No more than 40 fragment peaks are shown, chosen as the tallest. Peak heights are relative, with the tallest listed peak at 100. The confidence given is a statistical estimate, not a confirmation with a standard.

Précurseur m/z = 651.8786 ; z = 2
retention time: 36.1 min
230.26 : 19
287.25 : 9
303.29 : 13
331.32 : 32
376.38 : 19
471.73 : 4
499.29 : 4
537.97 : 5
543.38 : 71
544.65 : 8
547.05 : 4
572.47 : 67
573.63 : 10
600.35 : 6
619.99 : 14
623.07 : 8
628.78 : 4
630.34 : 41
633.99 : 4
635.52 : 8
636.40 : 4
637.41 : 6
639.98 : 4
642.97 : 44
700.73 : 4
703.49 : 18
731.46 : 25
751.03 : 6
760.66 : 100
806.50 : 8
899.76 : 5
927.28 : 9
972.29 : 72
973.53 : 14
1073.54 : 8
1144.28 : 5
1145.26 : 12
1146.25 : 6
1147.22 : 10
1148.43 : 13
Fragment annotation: 376.38 (y1); 572.47 (y3); 703.49 (y4); 760.66 (y5); 331.32 (b1); 543.38 (b3); 600.35 (b4); 731.46 (b5); 303.29 (a1); 642.97 (p-H2O 2+); 573.63 (y3 isotope)
First choice: (+229.16)-TPDGMPVK(+229.16)
Estimated probability: 99%
Modified residues: a TMT 6/10/11-plex tag on the N-terminus and a TMT 6/10/11-plex tag on K8
Chemical formula: C52[13C]8H101N11[15N]2O16S
Calculated monoisotopic mass: 1301.7419 Da
Matched intensity: 56%
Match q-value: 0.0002
Taxon: Homo sapiens
Neutral mass: 1301.743 Da
Order not shown by the fragments: P2-D3, P6-V7

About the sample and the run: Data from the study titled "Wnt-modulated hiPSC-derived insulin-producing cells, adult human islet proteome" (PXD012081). Source organism: Homo sapiens. Conditions of this sample: run type: fraction series; material: hiPSC-derived pancreatic endocrine cells and adult pancreatic islets (mixed in TMT pool); extract: basic pH reversed-phase peptide fraction. The proteins were cleaved with trypsin. The instrument in this experiment was Orbitrap Fusion; ions were fragmented by CID. The fragment scans are low resolution (about ±0.5 m/z).